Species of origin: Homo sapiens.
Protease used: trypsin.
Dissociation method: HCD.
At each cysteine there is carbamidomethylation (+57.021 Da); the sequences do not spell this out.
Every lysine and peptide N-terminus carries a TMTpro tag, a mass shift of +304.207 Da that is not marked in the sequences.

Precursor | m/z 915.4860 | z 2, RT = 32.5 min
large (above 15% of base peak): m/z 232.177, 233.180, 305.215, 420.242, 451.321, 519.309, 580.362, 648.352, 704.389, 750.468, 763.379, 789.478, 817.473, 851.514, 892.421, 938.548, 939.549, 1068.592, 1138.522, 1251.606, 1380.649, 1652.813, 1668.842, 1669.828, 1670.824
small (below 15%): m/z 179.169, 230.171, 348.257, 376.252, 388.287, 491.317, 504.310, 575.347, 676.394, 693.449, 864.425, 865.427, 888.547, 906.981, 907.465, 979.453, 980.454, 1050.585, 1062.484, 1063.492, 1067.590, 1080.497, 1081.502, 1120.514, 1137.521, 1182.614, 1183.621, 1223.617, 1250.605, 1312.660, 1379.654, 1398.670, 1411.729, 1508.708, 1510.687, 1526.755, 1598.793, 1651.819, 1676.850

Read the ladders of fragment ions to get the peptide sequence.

A neutral mass of 1828.957 Da follows from the precursor at m/z 915.4860 with charge 2+.

y-ion ladder, read starting at the C-terminus, from H2O plus a proton (19.018):
y1 451.321: +432.303 = K(+304.21)
y2 580.362: +129.041 = E
y3 693.449: +113.087 = L/I
y4 750.468: +57.019 = G
y5 851.514: +101.046 = T
y6 938.548: +87.034 = S
y7 1067.590: +129.042 = E
y8 1182.614: +115.024 = D
How far from the last y ion to MH+? 647.35 = a gap (residues unknown)

Reading the b ions from the N-terminus, with a proton (1.007) as the start:
b1 420.242: +419.235 = D with the terminal +304.21
b2 519.309: +99.067 = V
b3 648.352: +129.043 = E
b4 763.379: +115.027 = D
b5 892.421: +129.042 = E
b6 979.453: +87.032 = S
b7 1080.497: +101.044 = T
b8 1137.521: +57.024 = G
b9 1250.605: +113.084 = L/I
b10 1379.654: +129.049 = E
Subtract the last b ion from the whole peptide (MH+, less water): 432.30 = K(+304.21)

The matched peptide is DVEDESTGLEK, calculated mass 1828.955 Da. The masses do not tell L from I, so that choice is not read from the ladders.

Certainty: confident, 99%
Assignments: 420.242 is b1, 451.321 is y1, 763.379 is b4, 580.362 is y2, 750.468 is y4, 892.421 is b5, 305.215 is tag ion, 939.549 is y6 13C, 648.352 is b3, 938.548 is y6, 519.309 is b2, 851.514 is y5, 980.454 is b6 13C, 1250.605 is b9, 979.453 is b6, 1137.521 is b8, 1067.590 is y7, 693.449 is y3, 1062.484 is b7-H2O, 1379.654 is b10, 1182.614 is y8, 491.317 is a2, 864.425 is a5, 1080.497 is b7